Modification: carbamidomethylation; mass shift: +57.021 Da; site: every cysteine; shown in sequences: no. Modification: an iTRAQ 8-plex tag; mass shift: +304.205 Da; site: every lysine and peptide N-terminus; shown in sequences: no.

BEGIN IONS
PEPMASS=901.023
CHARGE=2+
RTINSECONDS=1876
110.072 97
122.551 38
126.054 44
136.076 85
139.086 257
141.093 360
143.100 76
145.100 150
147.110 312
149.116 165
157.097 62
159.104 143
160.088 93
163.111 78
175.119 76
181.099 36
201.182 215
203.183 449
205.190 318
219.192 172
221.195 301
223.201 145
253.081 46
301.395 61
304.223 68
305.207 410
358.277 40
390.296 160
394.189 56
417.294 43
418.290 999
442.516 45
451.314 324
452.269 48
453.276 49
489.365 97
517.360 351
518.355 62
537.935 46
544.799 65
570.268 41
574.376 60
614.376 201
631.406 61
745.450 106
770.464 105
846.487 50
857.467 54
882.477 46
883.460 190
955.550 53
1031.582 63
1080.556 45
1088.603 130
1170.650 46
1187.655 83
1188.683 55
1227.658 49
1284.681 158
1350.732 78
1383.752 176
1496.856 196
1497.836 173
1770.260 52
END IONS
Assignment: IVGGNTGQGVYK
Estimated confidence: 99%
Molecular formula: C66[13C]14H133N21[15N]2O23
Monoisotopic mass: 1800.0355 Da
Intensity explained: 39%
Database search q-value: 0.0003
From protein: Xanthine dehydrogenase (C7M84_013571, A0A3R7NW33)
Protein positions: 256-267
Observed mass: 1800.031 Da
Explained peaks: 136.076 Imm-Y | 390.296 a1 | 418.290 b1 | 451.314 y1 | 489.365 a2 | 517.360 b2 | 574.376 b3 | 614.376 y2 | 631.406 b4 | 745.450 b5 | 770.464 y4 | 846.487 b6 | 955.550 y6 | 1031.582 b8 | 1088.603 b9 | 1170.650 y8 | 1187.655 b10 | 1227.658 y9 | 1284.681 y10 | 1350.732 b11 | 1383.752 y11

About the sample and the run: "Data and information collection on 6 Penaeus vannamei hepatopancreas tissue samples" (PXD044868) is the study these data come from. Biological source: Penaeus vannamei. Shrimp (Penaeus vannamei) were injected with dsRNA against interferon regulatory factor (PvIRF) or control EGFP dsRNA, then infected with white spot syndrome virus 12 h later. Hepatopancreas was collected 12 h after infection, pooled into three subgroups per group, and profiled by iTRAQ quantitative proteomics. Sample conditions: material: hepatopancreas; treatment: white spot syndrome virus infection; time: 12 h post infection. Enzymatic digestion was performed using trypsin. Instrument: Q Exactive HF.